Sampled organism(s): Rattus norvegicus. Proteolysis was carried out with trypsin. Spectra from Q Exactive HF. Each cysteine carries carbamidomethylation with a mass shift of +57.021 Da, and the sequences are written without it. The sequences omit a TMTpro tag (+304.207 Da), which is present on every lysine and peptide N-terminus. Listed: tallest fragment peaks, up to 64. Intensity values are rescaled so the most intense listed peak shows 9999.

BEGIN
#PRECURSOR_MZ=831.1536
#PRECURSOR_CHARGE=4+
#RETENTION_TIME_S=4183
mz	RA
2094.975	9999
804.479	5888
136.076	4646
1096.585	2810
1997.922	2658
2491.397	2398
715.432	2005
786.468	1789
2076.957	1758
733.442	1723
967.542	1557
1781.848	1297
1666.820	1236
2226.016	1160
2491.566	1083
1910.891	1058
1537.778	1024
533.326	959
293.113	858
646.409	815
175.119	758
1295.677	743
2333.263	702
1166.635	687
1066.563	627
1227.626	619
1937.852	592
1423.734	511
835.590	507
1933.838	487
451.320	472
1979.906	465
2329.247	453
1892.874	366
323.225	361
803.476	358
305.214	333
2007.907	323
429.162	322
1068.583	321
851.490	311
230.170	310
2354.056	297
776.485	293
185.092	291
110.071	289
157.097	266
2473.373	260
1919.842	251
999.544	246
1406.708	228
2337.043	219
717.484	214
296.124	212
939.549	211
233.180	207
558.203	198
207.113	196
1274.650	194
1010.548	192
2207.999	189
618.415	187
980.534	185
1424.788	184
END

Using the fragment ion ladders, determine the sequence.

The 4+ precursor at m/z 831.1536 corresponds to a neutral mass of 3320.585 Da.

For the y series, read from the C-terminus and start from water plus a proton (19.018):
y1 175.119: +156.101 = R
y ion 851.490: +676.371 = a gap, not read here
y ion 980.534: +129.044 = E
y ion 1166.635: +186.101 = a mass that would fit S + V
y ion 1295.677: +129.042 = E
y ion 1423.734: +128.057 = Q
y ion 1537.778: +114.044 = N
y ion 1666.820: +129.042 = E
y ion 1781.848: +115.028 = D
y ion 1910.891: +129.043 = E
y ion 1997.922: +87.031 = S
y ion 2094.975: +97.053 = P
y ion 2226.016: +131.041 = M
From: last y ion; to: whole peptide (MH+); difference: 1095.58 = a gap, not read here

b ladder (N-terminus first), start = proton (1.007):
b2 533.326: +532.319 = a mass that would fit D + L/I, or E + V, or M + P, after taking off the terminal +304.21
b3 646.409: +113.083 = L/I
b4 733.442: +87.033 = S
b5 804.479: +71.037 = A
b6 967.542: +163.063 = Y
b7 1096.585: +129.043 = E
b8 1227.626: +131.041 = M

Putting the steps together: [gap 532.319]LSAYEMPSEDENQE[gap 186.101]E[gap 676.371]R. This is not a full sequence. L = Leu or Ile.

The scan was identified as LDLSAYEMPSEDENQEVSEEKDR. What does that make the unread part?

- [+304.2071]-LD: calculated 532.318, observed 532.319
- VS: calculated 186.100, observed 186.101
- EK[+304.2071]D: calculated 676.372, observed 676.371
Whole peptide: calculated 3320.585 Da, measured 3320.585.

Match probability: 99%
Fragment assignments: 136.076 [immonium Y], 157.097 [int. PS-CO], 175.119 [y1], 185.092 [int. PS], 293.113 [int. YE], 305.214 [tag ion], 429.162 [int. PSED], 533.326 [b2], 558.203 [int. PSEDE], 618.415 [a3], 646.409 [b3], 715.432 [b4-H2O], 733.442 [b4], 776.485 [a5], 786.468 [b5-H2O], 804.479 [b5], 851.490 [y4], 939.549 [a6], 967.542 [b6], 980.534 [y5], 1068.583 [a7], 1096.585 [b7], 1166.635 [y7], 1227.626 [b8], 1295.677 [y8], 1406.708 [y9-NH3], 1423.734 [y9], 1537.778 [y10], 1666.820 [y11], 1781.848 [y12], 1892.874 [y13-H2O], 1910.891 [y13], 1979.906 [y14-H2O], 1997.922 [y14], 2076.957 [y15-H2O], 2094.975 [y15], 2207.999 [y16-H2O], 2226.016 [y16], 2337.043 [y17-H2O]